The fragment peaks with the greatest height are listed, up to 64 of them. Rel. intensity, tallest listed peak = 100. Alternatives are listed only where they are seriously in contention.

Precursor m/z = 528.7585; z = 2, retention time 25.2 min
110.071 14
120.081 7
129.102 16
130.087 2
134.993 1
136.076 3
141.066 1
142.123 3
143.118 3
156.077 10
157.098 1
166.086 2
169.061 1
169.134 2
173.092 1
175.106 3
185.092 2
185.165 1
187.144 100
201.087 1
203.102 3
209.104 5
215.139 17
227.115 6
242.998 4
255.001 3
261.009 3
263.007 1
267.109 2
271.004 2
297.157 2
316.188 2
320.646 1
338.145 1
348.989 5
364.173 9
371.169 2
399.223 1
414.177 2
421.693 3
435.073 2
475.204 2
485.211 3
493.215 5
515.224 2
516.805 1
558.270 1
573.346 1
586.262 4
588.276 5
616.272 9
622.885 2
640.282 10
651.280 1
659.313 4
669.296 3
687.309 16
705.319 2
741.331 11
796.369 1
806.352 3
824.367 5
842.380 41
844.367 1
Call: TITTFEHAH
Certainty: firm, 99%
Other candidates: -
Elemental formula: C47H69N13O15; Theoretical neutral mass: 1055.5036 Da; Mass error: -1.1 ppm; Explained intensity: 70%; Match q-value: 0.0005; From protein: Elongation factor 2 (EEF2, P13639); Location: 484-492; Protein's organism: Homo sapiens; Measured neutral mass: 1055.502 Da; Order taken from the database: T1-I2
Fragment annotation:
110.071 14 Imm-H
120.081 7 Imm-F
129.102 16 ?
130.087 2 ?
134.993 1 ?
136.076 3 ?
141.066 1 ?
142.123 3 ?
143.118 3 ?
156.077 10 y1
157.098 1 ?
166.086 2 ?
169.061 1 ?
169.134 2 ?
173.092 1 ?
175.106 3 internal-TT-28
185.092 2 internal-TT-18
185.165 1 ?
187.144 100 a2
201.087 1 ?
203.102 3 internal-TT
209.104 5 y2-18
215.139 17 b2
227.115 6 y2
242.998 4 ?
255.001 3 ?
261.009 3 ?
263.007 1 ?
267.109 2 internal-EH
271.004 2 ?
297.157 2 ?
316.188 2 b3
320.646 1 y5^2
338.145 1 internal-EHA
348.989 5 ?
364.173 9 y3
371.169 2 y6^2
399.223 1 b4-18
414.177 2 internal-FEH
421.693 3 y7^2
435.073 2 ?
475.204 2 y4-18
485.211 3 internal-FEHA
493.215 5 y4
515.224 2 internal-TFEH
516.805 1 ?
558.270 1 ?
573.346 1 ?
586.262 4 ?
588.276 5 ?
616.272 9 ?
622.885 2 ?
640.282 10 y5
651.280 1 ?
659.313 4 ?
669.296 3 ?
687.309 16 ?
705.319 2 ?
741.331 11 y6
796.369 1 ?
806.352 3 ?
824.367 5 y7-18
842.380 41 y7
844.367 1 ?

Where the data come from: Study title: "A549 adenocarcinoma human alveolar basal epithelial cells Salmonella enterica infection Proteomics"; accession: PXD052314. Species listed for the study: Escherichia coli and Homo sapiens. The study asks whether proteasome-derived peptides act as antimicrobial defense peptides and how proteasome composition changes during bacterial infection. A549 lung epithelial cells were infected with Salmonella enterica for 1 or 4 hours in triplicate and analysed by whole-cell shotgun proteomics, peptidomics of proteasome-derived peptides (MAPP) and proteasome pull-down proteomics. Experimental condition: strain: A549; material: cells. The peptides were not produced by a protease digestion step. Setup: Orbitrap Exploris 480, HCD.